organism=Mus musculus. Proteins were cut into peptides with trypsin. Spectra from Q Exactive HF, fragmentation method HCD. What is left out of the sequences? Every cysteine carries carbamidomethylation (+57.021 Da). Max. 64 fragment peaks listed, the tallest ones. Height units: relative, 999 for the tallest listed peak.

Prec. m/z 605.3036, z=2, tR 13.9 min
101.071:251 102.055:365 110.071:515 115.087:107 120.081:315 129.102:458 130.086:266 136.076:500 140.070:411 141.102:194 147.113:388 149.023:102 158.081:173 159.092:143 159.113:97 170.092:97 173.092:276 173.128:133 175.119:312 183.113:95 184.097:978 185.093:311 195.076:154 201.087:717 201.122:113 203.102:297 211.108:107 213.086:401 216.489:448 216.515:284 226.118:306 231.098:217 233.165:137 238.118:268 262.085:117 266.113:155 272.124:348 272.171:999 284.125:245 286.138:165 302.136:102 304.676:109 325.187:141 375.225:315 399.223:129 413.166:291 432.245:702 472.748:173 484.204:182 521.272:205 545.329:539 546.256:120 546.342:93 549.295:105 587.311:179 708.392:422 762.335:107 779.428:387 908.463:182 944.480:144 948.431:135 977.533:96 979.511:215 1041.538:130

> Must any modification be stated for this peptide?
Yes, as follows: succinylation on K9.

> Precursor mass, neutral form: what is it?
Take the m/z, subtract 1.00728, multiply what remains by 2, and you get 1208.593 Da.

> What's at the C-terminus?
Lysine [K].

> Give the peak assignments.
147.11 y1+ +K; 375.23 y2+ +K[+100.0160]; 432.25 y3+ +G; 545.33 y4+ +L; 708.39 y5+ +Y; 779.43 y6+ +A; 908.46 y7+ +E; 979.51 y8+ +A; 231.10 b2+ +ET; 302.14 b3+ +A; 129.10 y1-H2O+; 130.09 y1-NH3+; 213.09 b2-H2O+; 284.13 b3-H2O+; 413.17 b4-H2O+; 484.20 b5-H2O+; 102.06 a1+; 203.10 a2+; 272.12 int(AEA); 399.22 int(LGK[+100.0160]); 136.08 immonium Y

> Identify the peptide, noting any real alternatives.
ETAEAYLGK[+100.0160]K
ID confidence: secure
Could also be: none found